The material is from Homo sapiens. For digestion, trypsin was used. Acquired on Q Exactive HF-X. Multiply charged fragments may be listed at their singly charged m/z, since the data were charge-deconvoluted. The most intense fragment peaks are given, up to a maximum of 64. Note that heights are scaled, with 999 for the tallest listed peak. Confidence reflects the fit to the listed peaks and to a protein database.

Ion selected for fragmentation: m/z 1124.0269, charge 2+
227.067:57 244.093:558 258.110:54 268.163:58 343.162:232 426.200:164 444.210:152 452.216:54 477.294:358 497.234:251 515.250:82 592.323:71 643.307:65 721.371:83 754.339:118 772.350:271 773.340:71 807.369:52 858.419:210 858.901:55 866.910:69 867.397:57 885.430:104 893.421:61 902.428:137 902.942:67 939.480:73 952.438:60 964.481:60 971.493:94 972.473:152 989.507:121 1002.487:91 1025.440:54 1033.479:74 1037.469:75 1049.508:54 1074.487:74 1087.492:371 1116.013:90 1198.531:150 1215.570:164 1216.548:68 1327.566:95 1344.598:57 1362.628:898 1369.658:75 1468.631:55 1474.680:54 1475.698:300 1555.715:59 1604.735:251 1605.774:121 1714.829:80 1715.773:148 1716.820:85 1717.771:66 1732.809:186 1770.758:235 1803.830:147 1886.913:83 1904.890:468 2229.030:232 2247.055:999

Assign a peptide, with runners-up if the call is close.
#1 DQVTAQEIFQDNHEDGPTAK(+4) | high

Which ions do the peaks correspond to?
227.067 → b2-NH3
244.093 → b2
258.110 → internal QE
343.162 → b3
426.200 → b4-H2O
444.210 → b4
477.294 → y5
497.234 → b5-H2O
515.250 → b5
592.323 → y6
643.307 → b6
721.371 → y7
754.339 → b7-H2O
772.350 → b7
858.419 → y8
866.910 → y15²⁺
885.430 → b8
893.421 → y16-H2O²⁺
902.428 → y16²⁺
972.473 → y9
1002.487 → y18²⁺
1087.492 → y10
1198.531 → y11-NH3
1215.570 → y11
1344.598 → y12-H2O
1362.628 → y12
1475.698 → y13
1604.735 → y14
1714.829 → y15-H2O
1715.773 → y15-NH3
1732.809 → y15
1770.758 → b15
1803.830 → y16
1886.913 → y17-H2O
1904.890 → y17
2247.055 → precursor

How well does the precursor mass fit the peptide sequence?
The computed m/z is 1124.0267; the error is therefore +0.1 ppm.

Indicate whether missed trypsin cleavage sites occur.
There are none.

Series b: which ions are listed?
b2, b3, b4, b5, b6, b7, b8 and b15.

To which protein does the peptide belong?
X-ray repair cross-complementing protein 5 (XRCC5, P13010), residues 546 to 565.